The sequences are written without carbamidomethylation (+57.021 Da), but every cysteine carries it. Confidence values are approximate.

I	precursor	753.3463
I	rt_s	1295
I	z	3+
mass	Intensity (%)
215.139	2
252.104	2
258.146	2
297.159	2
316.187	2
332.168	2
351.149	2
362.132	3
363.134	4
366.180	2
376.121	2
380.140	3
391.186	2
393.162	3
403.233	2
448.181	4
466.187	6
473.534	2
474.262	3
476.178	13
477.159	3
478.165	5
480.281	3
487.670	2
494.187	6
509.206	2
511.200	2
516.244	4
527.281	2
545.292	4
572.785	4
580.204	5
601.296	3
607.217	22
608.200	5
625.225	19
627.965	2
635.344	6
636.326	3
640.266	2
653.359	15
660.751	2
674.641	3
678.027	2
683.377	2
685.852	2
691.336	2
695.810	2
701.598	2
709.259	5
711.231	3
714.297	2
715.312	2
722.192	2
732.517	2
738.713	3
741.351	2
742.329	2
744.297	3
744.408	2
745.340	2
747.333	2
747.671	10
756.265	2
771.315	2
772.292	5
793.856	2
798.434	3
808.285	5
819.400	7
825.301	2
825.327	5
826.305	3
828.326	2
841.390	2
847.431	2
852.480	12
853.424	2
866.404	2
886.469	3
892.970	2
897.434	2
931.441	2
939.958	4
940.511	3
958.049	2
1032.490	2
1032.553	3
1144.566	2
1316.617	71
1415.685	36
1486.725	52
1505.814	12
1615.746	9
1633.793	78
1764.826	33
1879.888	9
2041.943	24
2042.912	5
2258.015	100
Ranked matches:
- ESYNMFAVN(deam)GILFNHESER (0.99)
Molecular formula: C99H144N26O33S
Error: +2.7 ppm
Intensity explained: 71%
Cleavages seen: 11 of 18
Protein match: GDP-mannose 4,6-dehydratase (gmd, B2URI9)
Protein positions: 177-195
Annotated peaks: y3 391.186, y8++ 516.244, y9 1144.566, y9++ 572.785, y10++ 601.296, y11 1316.617, y12 1415.685, y13 1486.725, y14 1633.793, y15 1764.826, y16++ 939.958, y17 2041.943, b3 380.140, b4 494.187, b5 625.225, b6 772.292, y4-NH3++ 252.104, y5-NH3 640.266, y14-H2O 1615.746, y16-NH3++ 931.441, b3-H2O 362.132, b4-H2O 476.178, b4-NH3 477.159, b5-H2O 607.217, b5-NH3 608.200, b7-H2O 825.327, b7-NH3 826.305, a4 466.187, a6 744.297, precursor-H2O+++ 747.333, precursor-NH3+++ 747.671, precursor 2258.015

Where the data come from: The origin of the sample is Akkermansia muciniphila ATCC BAA-835. Recorded for this sample: strain: ATCC BAA-835; treatment: monoculture; medium: BHI base medium; material: cell pellet; time: 24 h. Enzymatic digestion was performed using trypsin. Data were collected on timsTOF Pro.